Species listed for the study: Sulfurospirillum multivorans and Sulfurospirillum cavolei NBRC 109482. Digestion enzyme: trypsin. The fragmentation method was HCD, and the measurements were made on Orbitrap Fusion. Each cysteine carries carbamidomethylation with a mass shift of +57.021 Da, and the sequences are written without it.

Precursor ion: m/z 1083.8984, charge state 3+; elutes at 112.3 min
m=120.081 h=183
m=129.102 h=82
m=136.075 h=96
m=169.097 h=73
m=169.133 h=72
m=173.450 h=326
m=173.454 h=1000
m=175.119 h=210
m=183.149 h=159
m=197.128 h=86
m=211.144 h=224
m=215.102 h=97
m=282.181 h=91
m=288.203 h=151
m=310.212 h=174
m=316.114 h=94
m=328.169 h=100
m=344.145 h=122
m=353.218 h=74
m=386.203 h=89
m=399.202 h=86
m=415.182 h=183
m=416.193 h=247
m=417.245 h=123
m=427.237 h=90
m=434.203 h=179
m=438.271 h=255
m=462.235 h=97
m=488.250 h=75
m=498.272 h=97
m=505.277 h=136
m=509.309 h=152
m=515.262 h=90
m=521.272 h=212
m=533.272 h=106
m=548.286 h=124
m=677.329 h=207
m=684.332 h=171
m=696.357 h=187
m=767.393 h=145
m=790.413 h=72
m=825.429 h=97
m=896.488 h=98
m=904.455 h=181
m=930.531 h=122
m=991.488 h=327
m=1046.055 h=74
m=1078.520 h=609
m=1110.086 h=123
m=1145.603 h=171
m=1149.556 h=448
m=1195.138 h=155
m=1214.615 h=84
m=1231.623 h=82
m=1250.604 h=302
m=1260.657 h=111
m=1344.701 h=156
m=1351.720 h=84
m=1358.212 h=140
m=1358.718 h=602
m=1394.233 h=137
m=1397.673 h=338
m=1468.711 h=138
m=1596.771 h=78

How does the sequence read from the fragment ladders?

Neutral mass 3248.673 Da (precursor m/z 1083.8984, 3+).

y ladder, read from the C-terminal end, beginning with water plus a proton (19.018):
y1 175.119: +156.101 = R
y2 288.203: +113.084 = L/I
y3 417.245: +129.042 = E
y4 548.286: +131.041 = M
y5 677.329: +129.043 = E
y6 790.413: +113.084 = L/I
y7 904.455: +114.042 = N
y8 991.488: +87.033 = S
y9 1078.520: +87.032 = S
y10 1149.556: +71.036 = A
y11 1250.604: +101.048 = T
y12 1397.673: +147.069 = F
y13 1468.711: +71.038 = A
y14 1596.771: +128.060 = Q
Interval from the last y ion to the full peptide (MH+): 1652.91 = a gap that this step does not resolve

b ladder as read from the N-terminus, with a proton (1.007) as the base:
b2 215.102: +214.095 = a gap that fits D + V (order open)
b3 344.145: +129.043 = E
b4 415.182: +71.037 = A
b ion 696.357: +281.175 = a gap that this step does not resolve
b ion 767.393: +71.036 = A
b ion 1231.623: +464.230 = a gap that this step does not resolve
b ion 1344.701: +113.078 = L/I

Between the cleavages of b 1344.701 and y 1596.771, by the precursor mass: 309.22 = a gap that this step does not resolve

Partial sequence: [gap 214.095]EA[gap 281.175]A[gap 464.230]L[gap 309.22]QAFTASSNLEMELR. L is written for L/I.

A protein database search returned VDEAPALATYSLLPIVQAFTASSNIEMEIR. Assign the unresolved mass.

VD weighs 214.095, for the gap of 214.095.
PAL weighs 281.174, for the gap of 281.175.
TYSL weighs 464.227, for the gap of 464.230.
PIV weighs 309.205, for the gap of 309.22.
Total: 3248.664 Da calculated, 3248.673 Da from the precursor.

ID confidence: 99%
Peak assignments: 120.08 -> immonium F; 136.08 -> immonium Y; 169.10 -> int AP; 175.12 -> y1; 183.15 -> int LP-CO; 211.14 -> int LP; 215.10 -> b2; 282.18 -> int PAL; 288.20 -> y2; 310.21 -> int PIV; 316.11 -> int DEA; 344.15 -> b3; 353.22 -> int APAL; 415.18 -> b4; 417.25 -> y3; 438.27 -> int PIVQ; 509.31 -> int PIVQA; 548.29 -> y4; 677.33 -> y5; 696.36 -> b7; 767.39 -> b8; 790.41 -> y6; 904.46 -> y7; 991.49 -> y8; 1078.52 -> y9; 1110.09 -> y20++; 1149.56 -> y10; 1231.62 -> b12; 1250.60 -> y11; 1344.70 -> b13; 1397.67 -> y12; 1468.71 -> y13; 1596.77 -> y14